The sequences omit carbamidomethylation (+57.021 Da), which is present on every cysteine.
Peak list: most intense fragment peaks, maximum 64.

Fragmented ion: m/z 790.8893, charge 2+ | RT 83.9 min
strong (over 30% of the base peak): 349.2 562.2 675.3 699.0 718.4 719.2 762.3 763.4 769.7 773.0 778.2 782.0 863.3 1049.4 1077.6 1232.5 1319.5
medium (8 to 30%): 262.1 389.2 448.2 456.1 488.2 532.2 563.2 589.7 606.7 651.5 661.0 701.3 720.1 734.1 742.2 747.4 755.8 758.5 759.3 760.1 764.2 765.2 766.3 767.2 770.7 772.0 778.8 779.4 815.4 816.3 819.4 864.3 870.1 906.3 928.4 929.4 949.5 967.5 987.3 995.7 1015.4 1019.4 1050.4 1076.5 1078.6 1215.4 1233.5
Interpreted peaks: p-H2O++ 782.0; y9 1049.4; y8 863.3; b6 718.4; y7 762.3; y3 349.2; y12++ 699.0; y5 562.2; b12 1319.5; y7 M+1 763.4; b11 1232.5; y6 675.3; b6 M+1 719.2; y9 M+1 1050.4; b5 532.2; b7 819.4; y8 M+1 864.3; b11 M+1 1233.5; b9 1019.4; y4 448.2; b8 906.3; b11-NH3 1215.4; y2 262.1
Putative peptide: AITDMWTSLNVSSR - secure
Mods: none; Monoisotopic mass: 1579.7664 Da; Precursor error: -1.5 ppm; Matched intensity: 52%; Backbone bonds with an ion: 9 of 13; Measured neutral mass: 1579.764 Da; Residues whose order the peaks leave open: A1-I2, T3-M5, S13-R14

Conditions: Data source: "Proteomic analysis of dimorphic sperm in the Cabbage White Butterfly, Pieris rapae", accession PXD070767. The analysed material came from Pieris rapae rapae. Sample details: health: wild-caught adult male. The sample was digested using trypsin. Spectra were recorded on Orbitrap Fusion Lumos using CID fragmentation. Fragment tolerance: 0.5 m/z.